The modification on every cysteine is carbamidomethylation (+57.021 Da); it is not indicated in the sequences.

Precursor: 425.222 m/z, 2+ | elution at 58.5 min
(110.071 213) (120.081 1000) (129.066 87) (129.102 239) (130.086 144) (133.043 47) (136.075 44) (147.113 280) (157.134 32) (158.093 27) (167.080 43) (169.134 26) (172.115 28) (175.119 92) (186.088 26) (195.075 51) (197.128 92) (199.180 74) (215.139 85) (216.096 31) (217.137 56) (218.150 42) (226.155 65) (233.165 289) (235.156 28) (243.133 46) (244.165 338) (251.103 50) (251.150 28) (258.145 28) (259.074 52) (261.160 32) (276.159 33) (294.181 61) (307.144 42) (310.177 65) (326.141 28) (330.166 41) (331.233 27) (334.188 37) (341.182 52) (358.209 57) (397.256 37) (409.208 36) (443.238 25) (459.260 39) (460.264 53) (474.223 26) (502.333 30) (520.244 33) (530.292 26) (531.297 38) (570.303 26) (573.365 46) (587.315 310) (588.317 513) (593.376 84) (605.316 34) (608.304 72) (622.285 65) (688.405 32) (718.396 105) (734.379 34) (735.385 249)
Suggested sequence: MLETIDK (80%)
Measured neutral mass: 848.429 Da
Annotated peaks: 588.317 b5, 587.315 y5-H2O, 147.113 y1, 129.102 y1-H2O, 130.086 y1-NH3, 718.396 y6, 217.137 a2, 330.166 int TID, 605.316 y5, 570.303 b5-H2O

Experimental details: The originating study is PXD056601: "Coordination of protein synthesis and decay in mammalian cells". This sample is of Mus musculus origin. The digesting enzyme was trypsin. Mass spectrometer Orbitrap Exploris 480, fragmentation HCD.